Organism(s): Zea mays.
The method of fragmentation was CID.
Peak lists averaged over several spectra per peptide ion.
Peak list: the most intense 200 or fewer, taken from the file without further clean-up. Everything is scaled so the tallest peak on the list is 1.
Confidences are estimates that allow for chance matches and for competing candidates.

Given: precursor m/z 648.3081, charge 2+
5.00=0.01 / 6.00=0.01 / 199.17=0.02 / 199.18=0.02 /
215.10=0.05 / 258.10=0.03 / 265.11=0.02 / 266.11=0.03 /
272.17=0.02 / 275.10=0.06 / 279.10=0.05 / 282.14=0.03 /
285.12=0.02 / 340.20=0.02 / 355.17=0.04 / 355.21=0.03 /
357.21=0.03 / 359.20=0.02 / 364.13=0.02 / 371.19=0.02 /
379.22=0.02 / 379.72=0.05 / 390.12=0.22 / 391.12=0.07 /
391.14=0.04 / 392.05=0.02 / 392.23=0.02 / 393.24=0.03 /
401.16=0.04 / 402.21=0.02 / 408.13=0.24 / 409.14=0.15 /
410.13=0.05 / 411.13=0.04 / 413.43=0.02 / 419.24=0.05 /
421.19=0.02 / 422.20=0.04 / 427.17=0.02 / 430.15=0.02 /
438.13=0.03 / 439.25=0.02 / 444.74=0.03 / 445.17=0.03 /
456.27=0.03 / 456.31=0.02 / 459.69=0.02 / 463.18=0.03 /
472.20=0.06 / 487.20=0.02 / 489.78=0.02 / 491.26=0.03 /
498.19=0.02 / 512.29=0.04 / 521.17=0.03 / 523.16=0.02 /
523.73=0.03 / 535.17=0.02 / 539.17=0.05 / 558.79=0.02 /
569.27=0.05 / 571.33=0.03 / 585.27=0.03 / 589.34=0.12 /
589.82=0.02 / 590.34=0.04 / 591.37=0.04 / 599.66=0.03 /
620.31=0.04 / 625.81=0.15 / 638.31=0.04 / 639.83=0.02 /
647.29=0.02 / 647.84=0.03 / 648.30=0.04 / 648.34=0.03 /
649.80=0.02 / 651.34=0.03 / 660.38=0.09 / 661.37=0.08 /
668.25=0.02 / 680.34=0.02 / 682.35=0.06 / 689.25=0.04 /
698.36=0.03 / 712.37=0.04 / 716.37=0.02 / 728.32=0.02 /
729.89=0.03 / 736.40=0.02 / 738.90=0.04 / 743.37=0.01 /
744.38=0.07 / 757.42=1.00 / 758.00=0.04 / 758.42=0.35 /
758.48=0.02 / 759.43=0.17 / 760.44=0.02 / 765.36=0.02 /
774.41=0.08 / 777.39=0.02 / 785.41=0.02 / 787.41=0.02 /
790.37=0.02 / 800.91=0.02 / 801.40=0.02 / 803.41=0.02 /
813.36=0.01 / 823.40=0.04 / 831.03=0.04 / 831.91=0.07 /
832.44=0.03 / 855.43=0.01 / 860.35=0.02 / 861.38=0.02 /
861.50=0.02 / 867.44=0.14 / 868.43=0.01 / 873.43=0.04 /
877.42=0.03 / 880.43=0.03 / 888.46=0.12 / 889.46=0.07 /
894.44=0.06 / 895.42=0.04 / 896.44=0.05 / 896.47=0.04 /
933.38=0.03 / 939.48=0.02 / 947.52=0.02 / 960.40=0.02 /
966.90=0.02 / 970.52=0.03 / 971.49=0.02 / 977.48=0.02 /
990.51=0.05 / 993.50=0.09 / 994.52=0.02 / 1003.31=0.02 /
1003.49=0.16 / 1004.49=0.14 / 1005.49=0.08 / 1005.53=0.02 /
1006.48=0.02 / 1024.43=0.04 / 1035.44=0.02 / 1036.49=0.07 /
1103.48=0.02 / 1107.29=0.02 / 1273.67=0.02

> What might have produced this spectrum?
- EYDMPAGLFPR (near certain)

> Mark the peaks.
272.17 = y2, 419.24 = y3, 589.34 = y5, 660.38 = y6, 757.42 = y7, 379.22 = y7++, 888.46 = y8, 444.74 = y8++, 1003.49 = y9, 408.13 = b3, 539.17 = b4, 1024.43 = b9, 402.21 = y3-NH3, 275.10 = b2-H2O, 390.12 = b3-H2O, 521.17 = b4-H2O, 689.25 = b6-H2O, 1103.48 = b10-H2O, 265.11 = a2, 648.30 = prec++, 279.10 = internal-YD, 410.13 = internal-YDM, 391.12 = b3-H2O iso1, 590.34 = y5 iso1, 758.42 = y7 iso1, 759.43 = y7 iso2, 760.44 = y7 iso3, 889.46 = y8 iso1, 1004.49 = y9 iso1, 1005.49 = y9 iso2, 1006.48 = y9 iso3

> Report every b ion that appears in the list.
b3, b4 and b9.

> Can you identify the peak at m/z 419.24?
m/z 419.24 corresponds to y3, i.e. the last 3 residues (FPR), charge 1+.

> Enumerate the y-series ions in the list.
y2, y3, y5, y6, y7, y8 and y9.